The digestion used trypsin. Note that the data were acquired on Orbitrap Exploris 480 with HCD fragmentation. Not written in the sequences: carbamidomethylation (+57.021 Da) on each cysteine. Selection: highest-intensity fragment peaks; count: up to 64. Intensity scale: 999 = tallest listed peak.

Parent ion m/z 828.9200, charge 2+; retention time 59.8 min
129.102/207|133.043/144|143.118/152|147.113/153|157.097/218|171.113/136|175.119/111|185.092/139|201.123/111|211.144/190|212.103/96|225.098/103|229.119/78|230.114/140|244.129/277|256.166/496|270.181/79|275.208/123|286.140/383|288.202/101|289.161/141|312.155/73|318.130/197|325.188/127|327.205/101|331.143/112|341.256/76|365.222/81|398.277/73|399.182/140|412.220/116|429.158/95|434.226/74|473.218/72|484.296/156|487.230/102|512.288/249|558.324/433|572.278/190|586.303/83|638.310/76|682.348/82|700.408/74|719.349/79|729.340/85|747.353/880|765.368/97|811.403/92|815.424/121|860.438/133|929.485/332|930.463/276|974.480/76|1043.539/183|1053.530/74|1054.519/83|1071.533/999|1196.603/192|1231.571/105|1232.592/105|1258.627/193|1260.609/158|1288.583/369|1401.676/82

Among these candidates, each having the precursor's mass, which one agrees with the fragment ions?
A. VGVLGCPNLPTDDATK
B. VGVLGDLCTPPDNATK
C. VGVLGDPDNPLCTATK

A.

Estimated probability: 99%
Marked peaks: 129.10 [a2]; 133.04 [imm C(cam)]; 147.11 [y1]; 157.10 [b2]; 256.17 [b3]; 270.18 [int GVL]; 325.19 [int PNL]; 327.21 [int GVLG]; 331.14 [int LGC]; 429.16 [int GCPN]; 434.23 [y4]; 586.30 [b6]; 729.34 [y7-H2O]; 747.35 [y7]; 860.44 [y8]; 974.48 [y9]; 1053.53 [y10-H2O]; 1071.53 [y10]; 1231.57 [y11]; 1288.58 [y12]; 1401.68 [y13]